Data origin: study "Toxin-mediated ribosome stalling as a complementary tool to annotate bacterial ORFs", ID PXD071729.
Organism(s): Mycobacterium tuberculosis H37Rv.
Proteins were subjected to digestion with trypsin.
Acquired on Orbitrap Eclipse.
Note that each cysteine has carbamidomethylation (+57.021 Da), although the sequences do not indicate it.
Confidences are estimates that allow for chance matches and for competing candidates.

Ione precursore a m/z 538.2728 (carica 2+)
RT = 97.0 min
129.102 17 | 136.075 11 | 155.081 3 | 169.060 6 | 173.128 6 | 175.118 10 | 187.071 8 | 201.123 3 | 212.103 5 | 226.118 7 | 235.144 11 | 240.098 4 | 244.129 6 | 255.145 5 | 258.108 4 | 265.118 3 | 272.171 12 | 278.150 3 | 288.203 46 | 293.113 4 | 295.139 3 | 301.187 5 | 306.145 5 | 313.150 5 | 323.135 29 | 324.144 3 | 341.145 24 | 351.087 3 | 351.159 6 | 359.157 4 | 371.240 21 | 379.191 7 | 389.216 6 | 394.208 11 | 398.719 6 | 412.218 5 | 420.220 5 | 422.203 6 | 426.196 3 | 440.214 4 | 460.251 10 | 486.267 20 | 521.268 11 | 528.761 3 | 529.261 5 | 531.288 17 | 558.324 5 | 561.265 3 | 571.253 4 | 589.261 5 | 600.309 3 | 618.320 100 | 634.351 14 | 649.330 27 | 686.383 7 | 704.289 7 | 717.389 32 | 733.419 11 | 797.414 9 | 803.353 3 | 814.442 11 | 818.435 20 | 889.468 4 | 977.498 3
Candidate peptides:
1. EGATVSAGDLR (confidence 0.99)
Chemical formula: C43H74N14O18
Mass error: +0.5 ppm
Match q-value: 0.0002
Source protein: Long-chain-fatty-acid--CoA ligase FadD13 (fadD14, O53406)
Residues: 482-492
Neutral mass: 1074.531 Da
Peak assignments: 169.060 -> b2-H2O | 173.128 -> int. TV-CO | 175.118 -> y1 | 187.071 -> b2 | 201.123 -> int. TV | 240.098 -> b3-H2O | 258.108 -> b3 | 288.203 -> y2 | 341.145 -> b4-H2O | 359.157 -> b4 | 440.214 -> b5-H2O | 460.251 -> y4 | 529.261 -> precursor-H2O++ | 531.288 -> y5 | 600.309 -> y6-H2O | 618.320 -> y6 | 717.389 -> y7 | 818.435 -> y8 | 889.468 -> y9
Another precursor seems to contribute: VYQQSGLGPK, 2+, precursor 538.79. Ions: 301.187 -> y3 | 558.324 -> y6 | 686.383 -> y7 | 814.442 -> y8 | 977.498 -> y9